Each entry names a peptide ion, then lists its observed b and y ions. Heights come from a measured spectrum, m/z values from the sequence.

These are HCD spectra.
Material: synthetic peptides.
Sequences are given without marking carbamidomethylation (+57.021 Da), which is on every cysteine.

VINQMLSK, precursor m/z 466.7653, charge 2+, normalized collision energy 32
(833.45 25) [y7+]  (720.37 100) [y6+]  (606.33 10) [y5+]  (478.27 16) [y4+]  (455.26 1) [b4+]  (417.23 3) [y7++]  (347.23 16) [y3+]  (327.20 2) [b3+]
(234.14 16) [y2+]  (213.16 19) [b2+]  (147.11 16) [y1+]

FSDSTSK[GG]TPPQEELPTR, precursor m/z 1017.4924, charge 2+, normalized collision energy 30
(1496.77 6) [y12+]  (1409.74 4) [y11+]  (1167.60 25) [y10+]  (1066.55 100) [y9+]  (969.50 12) [y8+]  (968.43 14) [b8+]  (872.45 2) [y7+]  (867.38 5) [b7+]
(799.41 1) [y13++]  (744.39 3) [y6+]  (625.25 1) [b6+]  (615.35 3) [y5+]  (538.21 1) [b5+]  (533.78 5) [y9++]  (486.30 7) [y4+]  (437.17 2) [b4+]
(373.22 14) [y3+]  (350.13 3) [b3+]  (235.11 1) [b2+]  (175.12 2) [y1+]

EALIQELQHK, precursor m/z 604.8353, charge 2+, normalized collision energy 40
(1008.58 3) [y8+]  (895.50 24) [y7+]  (782.42 22) [y6+]  (654.36 26) [y5+]  (525.31 17) [y4+]  (448.25 2) [y7++]  (412.23 11) [y3+]  (314.17 29) [b3+]
(284.17 69) [y2+]  (201.09 100) [b2+]  (147.11 11) [y1+]

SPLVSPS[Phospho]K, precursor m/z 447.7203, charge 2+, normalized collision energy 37
(581.33 5) [b6+]  (397.24 21) [b4+]  (355.68 4) [y6++]  (298.18 44) [b3+]  (185.09 100) [b2+]  (147.11 94) [y1+]

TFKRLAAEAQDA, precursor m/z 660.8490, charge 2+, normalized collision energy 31
(1116.62 22) [b10+]  (1072.57 10) [y10+]  (988.56 55) [b9+]  (917.52 64) [b8+]  (788.48 29) [b7+]  (717.44 32) [b6+]  (646.40 8) [b5+]  (616.33 100) [b11++]
(604.26 3) [y6+]  (558.81 46) [b10++]  (536.79 6) [y10++]  (533.32 10) [b4+]  (494.78 37) [b9++]  (459.26 23) [b8++]  (404.18 9) [y4+]  (394.74 6) [b7++]
(333.14 19) [y3+]  (249.12 13) [b2+]  (205.08 26) [y2+]

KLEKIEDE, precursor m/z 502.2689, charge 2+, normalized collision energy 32
(875.44 100) [y7+]  (856.48 21) [b7+]  (762.35 77) [y6+]  (741.45 28) [b6+]  (633.31 25) [y5+]  (612.41 15) [b5+]  (505.21 13) [y4+]  (499.32 13) [b4+]
(428.74 43) [b7++]  (371.23 75) [b3+]  (263.09 53) [y2+]  (242.19 11) [b2+]  (148.06 51) [y1+]

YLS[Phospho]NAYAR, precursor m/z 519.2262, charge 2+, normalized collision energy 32
(874.38 8) [y7+]  (761.30 100) [y6+]  (594.30 84) [y5+]  (480.26 76) [y4+]  (444.15 10) [b3+]  (437.69 4) [y7++]  (409.22 86) [y3+]  (277.15 55) [b2+]
(246.16 53) [y2+]  (175.12 44) [y1+]